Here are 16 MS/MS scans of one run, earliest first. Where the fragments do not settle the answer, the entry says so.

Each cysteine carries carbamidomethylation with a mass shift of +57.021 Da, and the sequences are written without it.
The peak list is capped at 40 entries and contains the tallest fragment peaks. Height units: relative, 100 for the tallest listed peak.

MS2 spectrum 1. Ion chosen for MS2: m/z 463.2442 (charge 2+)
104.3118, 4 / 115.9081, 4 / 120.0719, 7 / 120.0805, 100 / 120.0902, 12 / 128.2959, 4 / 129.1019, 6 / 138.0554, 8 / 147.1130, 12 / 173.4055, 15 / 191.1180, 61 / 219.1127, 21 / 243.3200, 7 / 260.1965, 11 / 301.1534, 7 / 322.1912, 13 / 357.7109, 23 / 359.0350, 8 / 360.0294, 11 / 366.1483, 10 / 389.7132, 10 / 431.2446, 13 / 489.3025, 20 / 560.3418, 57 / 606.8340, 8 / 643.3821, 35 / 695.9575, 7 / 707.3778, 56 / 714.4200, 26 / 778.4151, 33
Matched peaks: 120.0805 -> immonium F, 129.1019 -> y1-H2O, 147.1130 -> y1, 191.1180 -> a2, 219.1127 -> b2, 260.1965 -> y2, 301.1534 -> internal ATQ, 357.7109 -> y7-CH4SO++, 366.1483 -> b3, 389.7132 -> y7++, 431.2446 -> parent-CH4SO++, 489.3025 -> y4, 560.3418 -> y5, 643.3821 -> y6-CH4SO, 707.3778 -> y6, 714.4200 -> y7-CH4SO, 778.4151 -> y7
ID: FAM(ox)ATQIK
P(correct): 99%
Modifications: oxidation on M3 | Explained intensity: 82% | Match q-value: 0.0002

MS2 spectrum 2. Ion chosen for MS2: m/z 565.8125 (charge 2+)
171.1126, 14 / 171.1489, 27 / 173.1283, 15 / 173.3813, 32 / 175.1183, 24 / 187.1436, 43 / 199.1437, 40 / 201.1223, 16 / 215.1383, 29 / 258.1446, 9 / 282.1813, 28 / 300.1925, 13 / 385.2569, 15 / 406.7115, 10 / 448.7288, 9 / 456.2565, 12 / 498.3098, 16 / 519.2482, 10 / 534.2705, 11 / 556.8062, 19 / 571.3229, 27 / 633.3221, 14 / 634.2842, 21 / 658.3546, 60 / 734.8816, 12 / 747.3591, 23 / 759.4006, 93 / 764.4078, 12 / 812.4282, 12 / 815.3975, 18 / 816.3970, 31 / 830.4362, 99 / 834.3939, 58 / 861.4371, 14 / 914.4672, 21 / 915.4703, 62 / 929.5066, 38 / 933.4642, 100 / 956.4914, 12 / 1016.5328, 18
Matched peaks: 171.1126 -> internal VA, 173.1283 -> a2, 175.1183 -> y1, 201.1223 -> b2, 258.1446 -> internal SVA, 282.1813 -> b3-H2O, 300.1925 -> b3, 385.2569 -> y3, 406.7115 -> y8-H2O++, 456.2565 -> y9-H2O++, 556.8062 -> parent-NH3++, 571.3229 -> y5, 658.3546 -> y6, 759.4006 -> y7, 812.4282 -> y8-H2O, 830.4362 -> y8, 929.5066 -> y9, 1016.5328 -> y10
ID: LSVATSGEPIR via the M+1 peak
P(correct): 90%
Modifications: none | Explained intensity: 46% | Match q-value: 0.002

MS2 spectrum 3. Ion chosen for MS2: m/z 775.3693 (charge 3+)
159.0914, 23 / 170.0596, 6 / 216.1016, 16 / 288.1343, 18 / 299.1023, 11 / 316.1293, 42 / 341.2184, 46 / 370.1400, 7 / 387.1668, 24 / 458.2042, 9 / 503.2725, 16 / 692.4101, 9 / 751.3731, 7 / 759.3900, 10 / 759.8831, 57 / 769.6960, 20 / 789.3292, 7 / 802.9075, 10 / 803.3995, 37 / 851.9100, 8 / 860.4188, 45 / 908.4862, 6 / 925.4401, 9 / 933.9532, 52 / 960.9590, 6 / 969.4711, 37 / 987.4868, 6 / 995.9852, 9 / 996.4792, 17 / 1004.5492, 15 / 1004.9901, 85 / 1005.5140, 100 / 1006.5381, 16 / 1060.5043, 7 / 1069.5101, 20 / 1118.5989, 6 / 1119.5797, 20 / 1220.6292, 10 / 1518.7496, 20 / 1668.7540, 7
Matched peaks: 159.0914 -> immonium W, 288.1343 -> a2, 316.1293 -> b2, 341.2184 -> y3, 387.1668 -> b3, 458.2042 -> b4, 503.2725 -> y9++, 692.4101 -> y6, 751.3731 -> y14-NH3++, 759.8831 -> y14++, 769.6960 -> parent-NH3+++, 803.3995 -> y15++, 851.9100 -> y16-NH3++, 860.4188 -> y16++, 908.4862 -> y8, 925.4401 -> y17-NH3++, 933.9532 -> y17++, 960.9590 -> y18-NH3++, 969.4711 -> y18++, 995.9852 -> y19-H2O++, 996.4792 -> y19-NH3++, 1004.9901 -> y19++, 1060.5043 -> y20-H2O++, 1069.5101 -> y20++, 1119.5797 -> y10, 1220.6292 -> y11, 1518.7496 -> y14
ID: WEAAFNSPNSTNPSQ(deam)LTHPPK
P(correct): 75%
Runners-up: WEAAFNSPNSTN(deam)PSQLTHPPK - 20%
Too few site-determining ions to place the modification firmly.

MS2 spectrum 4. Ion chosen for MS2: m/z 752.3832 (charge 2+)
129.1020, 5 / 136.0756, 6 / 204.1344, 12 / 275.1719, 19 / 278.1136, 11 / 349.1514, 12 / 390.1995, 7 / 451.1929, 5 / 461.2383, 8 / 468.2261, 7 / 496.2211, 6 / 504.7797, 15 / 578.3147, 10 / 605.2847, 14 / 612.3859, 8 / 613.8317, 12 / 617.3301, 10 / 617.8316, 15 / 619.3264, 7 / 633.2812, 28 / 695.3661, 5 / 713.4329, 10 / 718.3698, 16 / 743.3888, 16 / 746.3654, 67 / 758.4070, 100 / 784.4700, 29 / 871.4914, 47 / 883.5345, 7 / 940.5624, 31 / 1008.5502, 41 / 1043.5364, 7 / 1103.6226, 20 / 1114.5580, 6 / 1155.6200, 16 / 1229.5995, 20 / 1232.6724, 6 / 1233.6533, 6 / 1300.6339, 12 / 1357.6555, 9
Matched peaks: 129.1020 -> y1-H2O, 136.0756 -> immonium Y, 204.1344 -> y2, 275.1719 -> y3, 278.1136 -> b3, 349.1514 -> b4, 390.1995 -> y4, 461.2383 -> y5, 468.2261 -> a5, 496.2211 -> b5, 504.7797 -> y10++, 578.3147 -> y11++, 605.2847 -> a6, 613.8317 -> y12++, 633.2812 -> b6, 695.3661 -> y13++, 718.3698 -> a7, 746.3654 -> b7, 758.4070 -> y8, 871.4914 -> y9, 1008.5502 -> y10, 1043.5364 -> b10, 1155.6200 -> y11, 1229.5995 -> b12, 1300.6339 -> b13, 1357.6555 -> b14
ID: GGYAFHLPTVADAGK
P(correct): 99%
Modifications: none | Explained intensity: 74% | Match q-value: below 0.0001

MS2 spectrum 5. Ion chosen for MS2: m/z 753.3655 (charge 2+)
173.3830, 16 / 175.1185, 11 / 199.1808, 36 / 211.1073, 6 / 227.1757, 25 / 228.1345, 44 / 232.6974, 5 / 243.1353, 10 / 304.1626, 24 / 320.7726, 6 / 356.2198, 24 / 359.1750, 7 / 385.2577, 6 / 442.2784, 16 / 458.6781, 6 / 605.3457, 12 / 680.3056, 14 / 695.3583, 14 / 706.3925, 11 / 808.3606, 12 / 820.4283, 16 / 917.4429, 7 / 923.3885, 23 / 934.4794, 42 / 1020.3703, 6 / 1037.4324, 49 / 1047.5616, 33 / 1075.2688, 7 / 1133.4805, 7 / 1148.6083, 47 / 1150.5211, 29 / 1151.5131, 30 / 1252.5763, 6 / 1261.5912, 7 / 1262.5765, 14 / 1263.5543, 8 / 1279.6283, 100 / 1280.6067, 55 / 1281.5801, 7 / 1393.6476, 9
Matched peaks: 175.1185 -> y1, 199.1808 -> a2, 227.1757 -> b2, 304.1626 -> y2, 356.2198 -> b3, 680.3056 -> y5, 808.3606 -> y6, 923.3885 -> y7, 1037.4324 -> y8, 1133.4805 -> y9-NH3, 1150.5211 -> y9
ID: ILELNDQNFDER
P(correct): 99%
Modifications: none | Explained intensity: 31% | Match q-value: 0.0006

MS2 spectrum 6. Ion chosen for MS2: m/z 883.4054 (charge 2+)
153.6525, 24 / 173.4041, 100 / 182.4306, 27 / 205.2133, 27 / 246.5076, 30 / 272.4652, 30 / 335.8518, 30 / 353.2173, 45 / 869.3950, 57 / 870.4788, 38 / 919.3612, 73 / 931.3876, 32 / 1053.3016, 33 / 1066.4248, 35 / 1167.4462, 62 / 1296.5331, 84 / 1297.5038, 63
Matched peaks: 353.2173 -> b4-H2O, 919.3612 -> y8, 1066.4248 -> y9, 1296.5331 -> y11
ID: GIVTVETFGYNQHGDE
P(correct): 60%

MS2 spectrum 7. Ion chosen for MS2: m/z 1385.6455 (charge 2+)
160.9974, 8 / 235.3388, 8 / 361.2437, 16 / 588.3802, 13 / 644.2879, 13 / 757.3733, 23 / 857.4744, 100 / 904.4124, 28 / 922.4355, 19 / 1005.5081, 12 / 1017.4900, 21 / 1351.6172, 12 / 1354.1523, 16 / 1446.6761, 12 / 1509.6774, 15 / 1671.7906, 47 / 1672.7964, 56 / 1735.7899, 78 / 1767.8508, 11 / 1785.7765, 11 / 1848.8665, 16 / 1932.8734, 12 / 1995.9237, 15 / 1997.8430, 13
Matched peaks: 361.2437 -> y3, 588.3802 -> y5, 644.2879 -> b7-H2O, 757.3733 -> b8-H2O, 857.4744 -> y8, 904.4124 -> b9-H2O, 922.4355 -> b9, 1017.4900 -> b10-H2O, 1351.6172 -> y12, 1509.6774 -> y14, 1735.7899 -> y16, 1848.8665 -> y17, 1995.9237 -> y18
ID: TTDVTGSIM(ox)LPEGTEMAM(diox)PGDNITIK
P(correct): 20%
Runners-up: TTDVTGSIM(ox)LPEGTEM(diox)AMPGDNITIK - 20%
Too few site-determining ions to place the modification firmly.

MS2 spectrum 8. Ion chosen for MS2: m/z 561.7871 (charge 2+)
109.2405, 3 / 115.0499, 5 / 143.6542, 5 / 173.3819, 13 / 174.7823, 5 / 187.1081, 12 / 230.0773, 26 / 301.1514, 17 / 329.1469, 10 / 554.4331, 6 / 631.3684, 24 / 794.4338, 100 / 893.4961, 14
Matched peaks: 115.0499 -> b2, 230.0773 -> b3, 301.1514 -> a4, 329.1469 -> b4, 631.3684 -> y5, 794.4338 -> y6, 893.4961 -> y7
ID: GGDVYQ(deam)Q(deam)LLK
P(correct): 80%

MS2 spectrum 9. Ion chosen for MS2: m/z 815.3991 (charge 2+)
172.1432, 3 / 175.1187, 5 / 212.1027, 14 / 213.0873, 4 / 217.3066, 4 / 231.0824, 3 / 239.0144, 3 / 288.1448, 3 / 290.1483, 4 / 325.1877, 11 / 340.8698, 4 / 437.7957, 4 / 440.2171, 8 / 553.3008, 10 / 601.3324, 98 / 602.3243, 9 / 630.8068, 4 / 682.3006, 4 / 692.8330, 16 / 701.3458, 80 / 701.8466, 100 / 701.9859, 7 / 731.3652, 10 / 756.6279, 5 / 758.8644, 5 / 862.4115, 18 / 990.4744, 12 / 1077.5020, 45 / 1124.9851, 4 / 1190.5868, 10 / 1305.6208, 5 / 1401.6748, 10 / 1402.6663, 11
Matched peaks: 175.1187 -> y1, 212.1027 -> internal PN, 213.0873 -> internal DP, 290.1483 -> y2, 325.1877 -> internal PNL, 440.2171 -> b4, 553.3008 -> b5, 602.3243 -> y5, 692.8330 -> y12-NH3++, 701.3458 -> y12++, 701.8466 -> y12++ isotope, 731.3652 -> y6, 758.8644 -> y13++, 862.4115 -> y7, 990.4744 -> y8, 1077.5020 -> y9, 1190.5868 -> y10, 1401.6748 -> y12, 1402.6663 -> y12 isotope
ID: IDPNLSQMQ(deam)AQIDR
P(correct): 95%
Modifications: deamidation on Q9 | Explained intensity: 71% | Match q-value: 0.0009

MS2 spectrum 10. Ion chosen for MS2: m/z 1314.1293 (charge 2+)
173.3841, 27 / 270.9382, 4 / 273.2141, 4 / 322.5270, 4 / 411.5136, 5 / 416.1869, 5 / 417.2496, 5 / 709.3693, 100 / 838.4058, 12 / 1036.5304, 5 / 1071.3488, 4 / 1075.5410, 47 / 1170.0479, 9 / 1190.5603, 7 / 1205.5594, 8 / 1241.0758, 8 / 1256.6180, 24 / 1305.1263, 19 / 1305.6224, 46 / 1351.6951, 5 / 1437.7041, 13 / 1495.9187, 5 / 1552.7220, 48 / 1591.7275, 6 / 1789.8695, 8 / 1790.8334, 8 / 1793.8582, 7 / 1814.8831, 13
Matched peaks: 416.1869 -> b4, 417.2496 -> y4, 838.4058 -> b8, 1036.5304 -> b10, 1075.5410 -> y10, 1170.0479 -> b22++, 1190.5603 -> y11, 1205.5594 -> b23++, 1241.0758 -> b24++, 1256.6180 -> y24++, 1305.1263 -> parent-H2O++, 1305.6224 -> parent-NH3++, 1437.7041 -> b14, 1552.7220 -> b15, 1591.7275 -> y15, 1789.8695 -> y17, 1793.8582 -> b18
ID: DSGRPLPDVVGQESN(deam)GLACAWQAAK
P(correct): 90%
Modifications: deamidation on N15 | Explained intensity: 60% | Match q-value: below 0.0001

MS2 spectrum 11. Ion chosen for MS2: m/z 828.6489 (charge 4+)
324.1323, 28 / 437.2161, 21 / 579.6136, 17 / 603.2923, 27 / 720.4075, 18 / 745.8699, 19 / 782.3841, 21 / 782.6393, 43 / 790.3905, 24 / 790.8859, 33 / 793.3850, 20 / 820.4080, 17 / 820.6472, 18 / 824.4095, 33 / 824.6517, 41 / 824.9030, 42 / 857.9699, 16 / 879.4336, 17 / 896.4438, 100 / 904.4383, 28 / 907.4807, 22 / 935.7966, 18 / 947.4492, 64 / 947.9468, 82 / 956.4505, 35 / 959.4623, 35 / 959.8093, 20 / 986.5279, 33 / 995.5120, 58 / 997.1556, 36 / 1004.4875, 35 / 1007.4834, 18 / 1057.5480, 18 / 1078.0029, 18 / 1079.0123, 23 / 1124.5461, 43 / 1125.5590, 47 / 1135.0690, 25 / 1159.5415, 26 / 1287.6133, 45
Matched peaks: 324.1323 -> b3, 437.2161 -> b4, 790.3905 -> b16++, 790.8859 -> b16++ isotope, 793.3850 -> b8, 824.9030 -> b17-H2O++, 896.4438 -> y7, 947.4492 -> b20-H2O++, 947.9468 -> b20-NH3++, 956.4505 -> b20++, 995.5120 -> y8, 1004.4875 -> b21-NH3++, 1078.0029 -> y19++, 1124.5461 -> y9, 1125.5590 -> y20-H2O++, 1287.6133 -> y10
ID: AN(deam)HLADGIGGHLSTYASSASLYEVGFNHFFK
P(correct): 85%
Modifications: deamidation on N2 | Explained intensity: 54% | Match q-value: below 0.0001

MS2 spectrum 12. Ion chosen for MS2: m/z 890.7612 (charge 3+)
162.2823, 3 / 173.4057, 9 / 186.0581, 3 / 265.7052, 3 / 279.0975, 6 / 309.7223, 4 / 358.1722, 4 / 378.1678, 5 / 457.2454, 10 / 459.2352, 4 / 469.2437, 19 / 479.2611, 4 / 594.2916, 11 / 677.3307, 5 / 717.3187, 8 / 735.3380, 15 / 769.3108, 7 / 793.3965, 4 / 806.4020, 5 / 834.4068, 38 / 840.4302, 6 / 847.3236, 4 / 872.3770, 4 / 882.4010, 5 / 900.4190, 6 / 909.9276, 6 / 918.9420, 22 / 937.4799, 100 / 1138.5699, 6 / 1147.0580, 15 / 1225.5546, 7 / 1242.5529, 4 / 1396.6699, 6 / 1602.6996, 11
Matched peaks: 279.0975 -> b2, 378.1678 -> b3, 457.2454 -> internal VPPY, 469.2437 -> y8++, 479.2611 -> y4, 594.2916 -> y5, 677.3307 -> internal PFVDFA, 717.3187 -> b6-H2O, 735.3380 -> b6, 834.4068 -> b7, 840.4302 -> y7, 909.9276 -> y17-H2O++, 918.9420 -> y17++, 937.4799 -> y8, 1147.0580 -> y21++, 1396.6699 -> y13, 1602.6996 -> b15-H2O
ID: YDVPPYVPNTQDSGSIPFVDFANK
P(correct): 90%
Modifications: none | Explained intensity: 77% | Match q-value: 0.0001

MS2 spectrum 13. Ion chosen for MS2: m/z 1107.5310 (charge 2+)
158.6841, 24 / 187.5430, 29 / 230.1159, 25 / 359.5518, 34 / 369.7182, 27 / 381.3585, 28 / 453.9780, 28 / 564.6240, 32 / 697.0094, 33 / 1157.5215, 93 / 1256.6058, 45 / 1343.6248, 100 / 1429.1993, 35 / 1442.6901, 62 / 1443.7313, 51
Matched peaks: 1157.5215 -> y10, 1256.6058 -> y11, 1343.6248 -> y12, 1442.6901 -> y13
ID: SEVVDEIVSVSNEAAFEYAR
P(correct): 60%

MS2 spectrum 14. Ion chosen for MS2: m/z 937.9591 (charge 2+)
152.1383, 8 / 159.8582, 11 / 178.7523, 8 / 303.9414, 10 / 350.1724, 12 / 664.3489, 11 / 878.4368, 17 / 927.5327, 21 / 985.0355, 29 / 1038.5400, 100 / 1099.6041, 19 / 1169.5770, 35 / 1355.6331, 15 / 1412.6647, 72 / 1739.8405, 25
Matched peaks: 350.1724 -> b3, 1038.5400 -> y9, 1169.5770 -> y10, 1355.6331 -> y12, 1412.6647 -> y13
ID: VSYLGGEMPTFGLNFSR
P(correct): 90%
Modifications: none | Explained intensity: 60% | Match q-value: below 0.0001

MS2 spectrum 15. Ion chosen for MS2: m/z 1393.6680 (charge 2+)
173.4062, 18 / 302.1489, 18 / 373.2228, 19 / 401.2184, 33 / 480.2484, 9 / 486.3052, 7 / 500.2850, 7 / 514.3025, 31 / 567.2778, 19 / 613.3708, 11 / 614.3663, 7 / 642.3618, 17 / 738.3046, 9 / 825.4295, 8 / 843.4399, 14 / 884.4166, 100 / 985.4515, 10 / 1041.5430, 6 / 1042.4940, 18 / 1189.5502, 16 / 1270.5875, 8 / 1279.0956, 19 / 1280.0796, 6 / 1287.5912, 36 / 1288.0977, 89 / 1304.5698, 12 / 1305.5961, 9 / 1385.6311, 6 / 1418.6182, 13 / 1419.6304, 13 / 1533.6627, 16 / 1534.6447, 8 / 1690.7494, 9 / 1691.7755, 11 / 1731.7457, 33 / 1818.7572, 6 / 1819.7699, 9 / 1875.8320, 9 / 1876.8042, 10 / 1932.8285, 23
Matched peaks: 302.1489 -> internal PGF, 401.2184 -> internal PGFV, 480.2484 -> y4, 486.3052 -> a5, 514.3025 -> b5, 567.2778 -> y5, 613.3708 -> b6, 642.3618 -> internal PGFVIQ, 884.4166 -> y8, 985.4515 -> y9, 1042.4940 -> y10, 1189.5502 -> y11, 1279.0956 -> y25-NH3++, 1287.5912 -> y25++, 1288.0977 -> y25++ isotope, 1304.5698 -> y12, 1418.6182 -> y13, 1419.6304 -> y13 isotope, 1533.6627 -> y14, 1731.7457 -> y16, 1818.7572 -> y17, 1819.7699 -> y17 isotope, 1875.8320 -> y18, 1932.8285 -> y19
ID: VIPGFVIQGGSPTN(deam)NDFGTPGYSFADK
P(correct): 85%
Runners-up: VIPGFVIQGGSPTNN(deam)DFGTPGYSFADK - 10%
Too few site-determining ions to place the modification firmly.
Modifications: deamidation on N14 | Explained intensity: 78% | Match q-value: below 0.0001

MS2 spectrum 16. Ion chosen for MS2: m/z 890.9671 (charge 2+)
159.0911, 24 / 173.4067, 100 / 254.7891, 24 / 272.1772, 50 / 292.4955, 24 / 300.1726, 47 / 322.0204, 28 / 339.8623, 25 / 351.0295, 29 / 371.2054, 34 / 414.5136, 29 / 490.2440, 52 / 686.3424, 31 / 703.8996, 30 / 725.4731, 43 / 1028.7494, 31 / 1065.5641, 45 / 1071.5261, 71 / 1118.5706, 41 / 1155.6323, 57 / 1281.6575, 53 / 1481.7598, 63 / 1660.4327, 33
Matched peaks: 159.0911 -> immonium W, 272.1772 -> a2, 300.1726 -> b2, 725.4731 -> y6, 1281.6575 -> y10, 1481.7598 -> y12
ID: WISLYYDDPIQIVR
P(correct): 85%
Modifications: none | Explained intensity: 29% | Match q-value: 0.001

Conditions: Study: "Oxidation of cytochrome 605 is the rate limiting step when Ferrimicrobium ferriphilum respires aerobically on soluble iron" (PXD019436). The sample comes from Ferrimicrobium acidiphilum DSM 19497. Sample details: strain: DSM 19497; material: cells. Cleaved with trypsin. MS2 spectra: HCD, acquired on Orbitrap Fusion.